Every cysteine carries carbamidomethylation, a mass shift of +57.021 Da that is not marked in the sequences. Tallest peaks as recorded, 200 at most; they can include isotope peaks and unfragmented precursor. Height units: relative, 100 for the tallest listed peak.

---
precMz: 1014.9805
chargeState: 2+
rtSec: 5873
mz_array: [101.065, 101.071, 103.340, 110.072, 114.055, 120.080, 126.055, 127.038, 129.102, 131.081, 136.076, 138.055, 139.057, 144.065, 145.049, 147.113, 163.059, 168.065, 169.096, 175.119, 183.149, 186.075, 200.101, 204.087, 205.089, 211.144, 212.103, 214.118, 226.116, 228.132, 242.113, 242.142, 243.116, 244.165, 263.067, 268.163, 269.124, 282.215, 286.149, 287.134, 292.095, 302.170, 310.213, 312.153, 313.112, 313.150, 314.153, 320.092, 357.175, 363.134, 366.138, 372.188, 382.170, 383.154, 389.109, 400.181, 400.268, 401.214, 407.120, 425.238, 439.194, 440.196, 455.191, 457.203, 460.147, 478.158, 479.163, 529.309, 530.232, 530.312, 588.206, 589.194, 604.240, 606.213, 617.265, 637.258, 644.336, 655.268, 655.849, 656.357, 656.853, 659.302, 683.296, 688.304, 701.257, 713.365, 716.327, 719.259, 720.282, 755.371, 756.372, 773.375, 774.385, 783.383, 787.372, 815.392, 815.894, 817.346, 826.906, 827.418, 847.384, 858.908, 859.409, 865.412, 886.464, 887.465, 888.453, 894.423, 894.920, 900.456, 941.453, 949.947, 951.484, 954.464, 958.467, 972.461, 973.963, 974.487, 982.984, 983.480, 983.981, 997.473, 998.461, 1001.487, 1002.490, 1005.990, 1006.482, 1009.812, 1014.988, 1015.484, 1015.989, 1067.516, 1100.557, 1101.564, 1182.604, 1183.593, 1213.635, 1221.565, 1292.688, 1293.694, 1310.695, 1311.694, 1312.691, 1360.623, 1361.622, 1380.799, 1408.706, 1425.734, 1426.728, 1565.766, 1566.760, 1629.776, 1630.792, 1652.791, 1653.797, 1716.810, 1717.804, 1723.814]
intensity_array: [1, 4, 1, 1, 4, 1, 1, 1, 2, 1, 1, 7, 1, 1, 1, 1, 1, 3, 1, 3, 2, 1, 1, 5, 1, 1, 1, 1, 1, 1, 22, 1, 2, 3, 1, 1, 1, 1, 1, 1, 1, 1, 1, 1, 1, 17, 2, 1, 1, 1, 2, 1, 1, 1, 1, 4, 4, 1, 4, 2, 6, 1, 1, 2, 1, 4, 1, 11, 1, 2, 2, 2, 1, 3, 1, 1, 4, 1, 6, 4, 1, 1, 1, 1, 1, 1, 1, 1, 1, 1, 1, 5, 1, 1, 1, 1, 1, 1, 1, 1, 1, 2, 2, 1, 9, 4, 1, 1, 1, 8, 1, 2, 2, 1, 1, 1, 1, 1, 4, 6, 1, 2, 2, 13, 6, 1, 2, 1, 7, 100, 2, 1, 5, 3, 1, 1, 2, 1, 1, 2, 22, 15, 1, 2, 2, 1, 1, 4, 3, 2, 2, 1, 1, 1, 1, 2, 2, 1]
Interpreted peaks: 101.071 imm(Q), 114.055 b1, 129.102 y1-H2O, 147.113 y1, 183.149 PL-CO internal, 200.101 QA internal, 211.144 PL internal, 214.118 a2, 242.113 b2, 243.116 b2 13C, 244.165 y2, 263.067 M(ox)D internal, 269.124 QAS-H2O internal, 286.149 ER internal, 287.134 QAS internal, 292.095 SGM(ox) internal, 310.213 PLV internal, 313.150 b3, 314.153 b3 13C, 320.092 GM(ox)D internal, 363.134 ASGM(ox) internal, 372.188 a4, 382.170 b4-H2O, 383.154 b4-NH3, 400.181 b4, 400.268 y3, 407.120 SGM(ox)D internal, 425.238 DPLV internal, 439.194 b5-H2O, 440.196 b5-H2O 13C, 457.203 b5, 529.309 y4, 530.312 y4 13C, 604.240 b6, 644.336 y5, 655.268 b7-CH4SO, 655.849 y11^2, 656.357 y11^2 13C, 656.853 y11^2 13C2, 701.257 b7-H2O, 713.365 y12^2, 719.259 b7, 755.371 y6-H2O, 756.372 y6-H2O 13C, 773.375 y6, 774.385 y6 13C, 815.392 y14^2, 815.894 y14^2 13C, 826.906 y15-CH4SO^2, 858.908 y15^2, 859.409 y15^2 13C, 886.464 y7, 887.465 y7 13C, 894.423 y16^2, 894.920 y16^2 13C, 949.947 y17-NH3^2, 982.984 parent-CH4SO^2, 983.480 y8-H2O, 1001.487 y8, 1002.490 y8 13C, 1100.557 y9, 1101.564 y9 13C, 1213.635 y10, 1292.688 y11-H2O, 1293.694 y11-H2O 13C, 1310.695 y11, 1311.694 y11 13C, 1312.691 y11 13C2, 1408.706 y12-NH3, 1425.734 y12, 1426.728 y12 13C, 1629.776 y14, 1630.792 y14 13C, 1716.810 y15, 1717.804 y15 13C
Proposed sequence: (ac)-AQASGM(ox)DPLVDIEDERPK (high)
Modifications: acetylation on the N-terminus and oxidation on M6; Elemental formula: C84H137N23O33S; Error: -0.3 ppm; Matched intensity: 54%; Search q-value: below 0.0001; Taxon: Mus musculus; Neutral mass: 2027.946 Da; Order not shown by the fragments: none

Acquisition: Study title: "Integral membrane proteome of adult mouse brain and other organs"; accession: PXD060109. Sample organism: Mus musculus. Sample conditions: genotype: wild type; material: kidney; extract: integral membrane fraction (carbonate-extracted); time: adult. Proteins were cut into peptides with trypsin.